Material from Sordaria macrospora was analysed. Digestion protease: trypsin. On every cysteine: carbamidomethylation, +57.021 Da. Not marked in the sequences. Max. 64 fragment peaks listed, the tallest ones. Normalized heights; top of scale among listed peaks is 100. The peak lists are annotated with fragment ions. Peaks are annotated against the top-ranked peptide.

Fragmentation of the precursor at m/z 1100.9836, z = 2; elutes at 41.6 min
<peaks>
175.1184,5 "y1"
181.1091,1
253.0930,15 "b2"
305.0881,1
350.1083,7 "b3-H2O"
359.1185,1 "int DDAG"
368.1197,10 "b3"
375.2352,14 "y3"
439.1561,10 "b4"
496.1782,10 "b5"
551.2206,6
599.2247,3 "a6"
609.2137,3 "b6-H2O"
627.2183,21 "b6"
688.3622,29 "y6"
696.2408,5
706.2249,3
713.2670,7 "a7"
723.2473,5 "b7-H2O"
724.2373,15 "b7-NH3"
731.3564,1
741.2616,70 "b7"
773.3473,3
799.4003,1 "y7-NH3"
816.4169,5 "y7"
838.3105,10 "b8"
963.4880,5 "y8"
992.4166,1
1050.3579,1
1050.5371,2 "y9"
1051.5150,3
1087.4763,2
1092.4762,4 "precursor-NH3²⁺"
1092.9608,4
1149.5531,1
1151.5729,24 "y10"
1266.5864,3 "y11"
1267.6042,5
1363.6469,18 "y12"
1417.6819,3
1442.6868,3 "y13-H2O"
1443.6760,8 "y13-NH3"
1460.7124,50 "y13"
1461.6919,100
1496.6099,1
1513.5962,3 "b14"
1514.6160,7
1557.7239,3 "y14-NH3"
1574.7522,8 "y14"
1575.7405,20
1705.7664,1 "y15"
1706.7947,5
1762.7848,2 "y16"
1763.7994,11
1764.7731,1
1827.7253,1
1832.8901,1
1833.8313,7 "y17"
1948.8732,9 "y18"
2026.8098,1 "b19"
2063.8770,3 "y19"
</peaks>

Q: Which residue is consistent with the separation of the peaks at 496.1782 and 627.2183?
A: Observed difference: 131.0401. Matching residue: methionine (M). Residue mass: 131.0405.

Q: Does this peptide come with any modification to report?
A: None to report.

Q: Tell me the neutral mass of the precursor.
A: It is 2199.953 Da, since (m/z − 1.00728) × 2 gives that value.

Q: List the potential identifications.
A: HDDAGMNPPDTSFQPTDTVR
Reliability: 99%

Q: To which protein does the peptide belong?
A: Calcium permease (SMACR_04124, A0A8S8ZGD2), residues 36 to 55.

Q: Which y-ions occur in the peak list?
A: y1, y3, y6, y7, y8, y9, y10, y11, y12, y13, y14, y15, y16, y17, y18 and y19.

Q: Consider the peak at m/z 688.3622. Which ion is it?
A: m/z 688.3622 is y6: the last 6 residues (PTDTVR), charge 1+.

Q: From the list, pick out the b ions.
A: b2, b3, b4, b5, b6, b7, b8, b14 and b19.